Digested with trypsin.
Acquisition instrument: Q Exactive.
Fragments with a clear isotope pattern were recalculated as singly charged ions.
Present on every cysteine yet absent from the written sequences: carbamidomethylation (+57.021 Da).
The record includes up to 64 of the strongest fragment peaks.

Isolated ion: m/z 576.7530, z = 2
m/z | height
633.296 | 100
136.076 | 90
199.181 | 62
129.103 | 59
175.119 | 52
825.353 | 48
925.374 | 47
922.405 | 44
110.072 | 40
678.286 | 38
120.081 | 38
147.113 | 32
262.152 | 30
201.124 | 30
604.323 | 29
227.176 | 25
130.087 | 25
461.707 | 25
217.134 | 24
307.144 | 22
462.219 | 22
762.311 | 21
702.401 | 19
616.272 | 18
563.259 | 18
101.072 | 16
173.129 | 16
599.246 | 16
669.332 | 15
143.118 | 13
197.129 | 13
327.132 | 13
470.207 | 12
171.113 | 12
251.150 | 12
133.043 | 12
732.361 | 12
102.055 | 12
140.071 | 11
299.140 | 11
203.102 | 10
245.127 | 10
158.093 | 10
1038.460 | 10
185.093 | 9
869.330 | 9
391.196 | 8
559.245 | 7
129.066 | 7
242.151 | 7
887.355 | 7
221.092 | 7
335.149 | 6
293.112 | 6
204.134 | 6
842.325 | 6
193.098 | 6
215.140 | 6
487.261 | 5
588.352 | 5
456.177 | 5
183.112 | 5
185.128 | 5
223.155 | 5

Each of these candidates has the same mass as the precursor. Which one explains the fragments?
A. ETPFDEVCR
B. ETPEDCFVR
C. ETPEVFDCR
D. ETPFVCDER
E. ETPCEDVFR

A, peptide ETPFDEVCR. Matched b and y ion counts: 7 for A, 4 for B, 5 for C, 5 for D and 4 for E.

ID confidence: very high
Marked peaks:
* 102.055 = a1
* 120.081 = imm. F
* 133.043 = imm. C(cam)
* 158.093 = y1-NH3
* 175.119 = y1
* 203.102 = a2
* 335.149 = y2
* 461.707 = y7++
* 563.259 = y4
* 678.286 = y5
* 825.353 = y6
* 922.405 = y7